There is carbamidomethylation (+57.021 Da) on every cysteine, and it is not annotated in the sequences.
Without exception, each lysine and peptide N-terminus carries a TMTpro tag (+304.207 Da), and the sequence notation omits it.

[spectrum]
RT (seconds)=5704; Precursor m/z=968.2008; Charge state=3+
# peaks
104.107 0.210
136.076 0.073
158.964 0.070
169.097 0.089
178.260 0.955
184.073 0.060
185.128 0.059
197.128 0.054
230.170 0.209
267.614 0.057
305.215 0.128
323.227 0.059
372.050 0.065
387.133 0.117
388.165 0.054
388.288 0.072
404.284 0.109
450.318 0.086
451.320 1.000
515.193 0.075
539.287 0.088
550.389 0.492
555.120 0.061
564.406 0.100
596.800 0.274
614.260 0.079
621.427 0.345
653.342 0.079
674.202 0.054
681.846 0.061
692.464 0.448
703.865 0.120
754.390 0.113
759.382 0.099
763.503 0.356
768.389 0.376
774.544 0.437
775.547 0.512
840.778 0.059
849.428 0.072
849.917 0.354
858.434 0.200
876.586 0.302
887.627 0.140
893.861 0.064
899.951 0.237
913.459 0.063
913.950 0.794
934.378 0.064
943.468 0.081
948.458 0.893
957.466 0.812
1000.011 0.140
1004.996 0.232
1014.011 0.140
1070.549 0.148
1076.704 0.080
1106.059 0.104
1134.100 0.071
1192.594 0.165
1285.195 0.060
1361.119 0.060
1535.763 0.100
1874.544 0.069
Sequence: VWSRDEDITEYQSILAAAVK, 0.99
PTMs: only the fixed ones
Calculated mass: 2901.5733 Da
Bond coverage: 15 of 19
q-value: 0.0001
From protein: Glutathione S-transferase kappa 1 (Gstk1, Q9DCM2)
Position in protein: 125-144
Taxon: Mus musculus
Order taken from the database: W2-E6
Peaks accounted for: 136.08 = Y immonium | 185.13 = internal LA | 305.22 = cleaved tag | 404.28 = b(1) | 451.32 = y(1) | 539.29 = b(6)²⁺ | 550.39 = y(2) | 596.80 = b(7)²⁺ | 621.43 = y(3) | 653.34 = b(8)²⁺ | 692.46 = y(4) | 703.87 = b(9)²⁺ | 759.38 = b(10)-H2O²⁺ | 763.50 = y(5) | 768.39 = b(10)²⁺ | 849.92 = b(11)²⁺ | 876.59 = y(6) | 913.95 = b(12)²⁺ | 948.46 = b(13)-H2O²⁺ | 957.47 = b(13)²⁺ | 1005.00 = b(14)-H2O²⁺ | 1014.01 = b(14)²⁺ | 1070.55 = b(15)²⁺ | 1076.70 = y(8) | 1106.06 = b(16)²⁺ | 1192.59 = b(7) | 1535.76 = b(10)

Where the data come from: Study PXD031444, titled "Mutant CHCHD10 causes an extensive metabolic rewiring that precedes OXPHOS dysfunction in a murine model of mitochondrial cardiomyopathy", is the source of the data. Derived from Mus musculus. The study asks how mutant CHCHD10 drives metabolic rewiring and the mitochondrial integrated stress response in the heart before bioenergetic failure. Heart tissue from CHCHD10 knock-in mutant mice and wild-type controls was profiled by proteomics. Sample conditions: material: heart. The peptides result from digestion with trypsin. The spectra come from Orbitrap Fusion Lumos, and fragmentation was by HCD.